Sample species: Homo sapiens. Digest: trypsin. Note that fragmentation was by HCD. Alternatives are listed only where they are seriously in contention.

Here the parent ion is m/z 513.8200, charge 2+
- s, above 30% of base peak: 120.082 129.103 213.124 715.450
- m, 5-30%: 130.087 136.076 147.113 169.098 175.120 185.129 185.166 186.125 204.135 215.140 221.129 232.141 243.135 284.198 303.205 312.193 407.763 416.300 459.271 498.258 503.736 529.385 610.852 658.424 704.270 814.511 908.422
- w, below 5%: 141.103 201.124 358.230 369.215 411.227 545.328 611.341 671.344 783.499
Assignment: (ac)-GLVGEIIKR
Assignment confidence: secure, 99%
Modifications: acetylation on the N-terminus
Molecular formula: C46H83N13O13
Calculated monoisotopic mass: 1025.6233 Da
Mass error: +2.1 ppm
Explained intensity: 58%
Bonds covered: 6 of 8
Precursor neutral mass: 1025.625 Da
Stretches of unproven order: G1-L2, I7-K8
Interpreted peaks: y1 at 175.120 | y3 at 416.300 | y4 at 529.385 | y5 at 658.424 | y6 at 715.450 | y6(2+) at 358.230 | y7 at 814.511 | y7(2+) at 407.763 | b2 at 213.124 | b3 at 312.193 | b4 at 369.215 | b5 at 498.258 | b6 at 611.341 | a2 at 185.129 | a3 at 284.198 | int(EI-28) at 215.140 | int(EI) at 243.135